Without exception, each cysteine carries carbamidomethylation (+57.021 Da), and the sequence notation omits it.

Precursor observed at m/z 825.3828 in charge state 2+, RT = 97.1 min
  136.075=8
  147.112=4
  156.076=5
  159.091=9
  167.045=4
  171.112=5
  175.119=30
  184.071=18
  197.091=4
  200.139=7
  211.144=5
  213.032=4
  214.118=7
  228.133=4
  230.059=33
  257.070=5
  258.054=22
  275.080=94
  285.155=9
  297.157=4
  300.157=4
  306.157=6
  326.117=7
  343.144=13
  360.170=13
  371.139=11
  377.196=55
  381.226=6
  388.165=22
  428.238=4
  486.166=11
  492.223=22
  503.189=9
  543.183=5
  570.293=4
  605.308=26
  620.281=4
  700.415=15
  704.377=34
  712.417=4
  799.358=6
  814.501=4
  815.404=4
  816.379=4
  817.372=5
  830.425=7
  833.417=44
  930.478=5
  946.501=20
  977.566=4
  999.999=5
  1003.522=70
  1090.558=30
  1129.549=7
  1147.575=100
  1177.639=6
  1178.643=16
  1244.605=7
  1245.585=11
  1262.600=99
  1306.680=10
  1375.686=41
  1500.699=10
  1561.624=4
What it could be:
#1 CNLDGSGLEVIDAMR 0.99
Modified residues: only the fixed ones; Precursor mass error: -2.3 ppm; Share of listed intensity explained: 75%; Bond coverage: 13 of 14; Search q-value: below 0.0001; From protein: Prolow-density lipoprotein receptor-related protein 1 (LRP1, Q07954); Location: 1769-1783; Organism: Homo sapiens; Neutral mass: 1648.751 Da
Peak assignments: 1147.575 = y11 | 1262.600 = y12 | 275.080 = b2 | 1003.522 = y9 | 377.196 = y3 | 833.417 = y7 | 1375.686 = y13 | 704.377 = y6 | 1090.558 = y10 | 175.119 = y1 | 605.308 = y5 | 388.165 = b3 | 258.054 = b2-NH3 | 492.223 = y4 | 946.501 = y8 | 360.170 = a3 | 1245.585 = y12-NH3 | 486.166 = b4-NH3 | 371.139 = b3-NH3 | 503.189 = b4 | 200.139 = int(NL-CO) | 306.157 = y2 | 543.183 = b5-NH3 | 171.112 = int(GL) | 257.070 = b2-H2O | 816.379 = p-H2O²⁺ | 300.157 = int(GLE) | 815.404 = y7-H2O | 228.133 = int(NL)

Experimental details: Organism of origin: Homo sapiens. Experimental condition: material: retinal pigment epithelium, organelle-enriched fraction; clinical group: early AMD (Minnesota Grading System stage 2). The enzyme used for digestion was trypsin. The mass spectrometer was Orbitrap Fusion Lumos.